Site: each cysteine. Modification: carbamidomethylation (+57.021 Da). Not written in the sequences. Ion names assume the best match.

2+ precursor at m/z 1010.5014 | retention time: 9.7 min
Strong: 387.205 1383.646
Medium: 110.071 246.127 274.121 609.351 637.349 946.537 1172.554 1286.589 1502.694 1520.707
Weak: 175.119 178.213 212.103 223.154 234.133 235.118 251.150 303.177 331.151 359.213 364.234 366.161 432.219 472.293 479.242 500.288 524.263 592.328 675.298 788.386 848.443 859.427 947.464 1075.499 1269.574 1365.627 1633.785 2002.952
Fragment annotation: immonium H 110.071; y1 175.119; int(PN) 212.103; int(IH-28) 223.154; int(HP) 235.118; a2 246.127; int(IH) 251.150; b2 274.121; y3 303.177; a3 359.213; int(LIH) 364.234; b3 387.205; y4 432.219; a4 472.293; b4 500.288; a5 609.351; b5 637.349; y6 675.298; y7 788.386; b7 848.443; y8 859.427; y10 1075.499; y11 1172.554; y12-17 1269.574; y12 1286.589; y13-18 1365.627; y13 1383.646; y14-18 1502.694; y14 1520.707; y15 1633.785
Best candidate: CLLIHPNPESALNEEAGR
Reliability: 99%
PTMs: only the fixed ones | Monoisotopic mass: 2018.9844 Da | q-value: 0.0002

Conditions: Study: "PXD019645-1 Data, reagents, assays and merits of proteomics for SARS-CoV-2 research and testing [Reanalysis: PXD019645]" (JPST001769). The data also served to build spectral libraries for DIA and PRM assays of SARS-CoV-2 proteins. Proteins were subjected to digestion with trypsin. Mass spectrometer used: Orbitrap Fusion Lumos.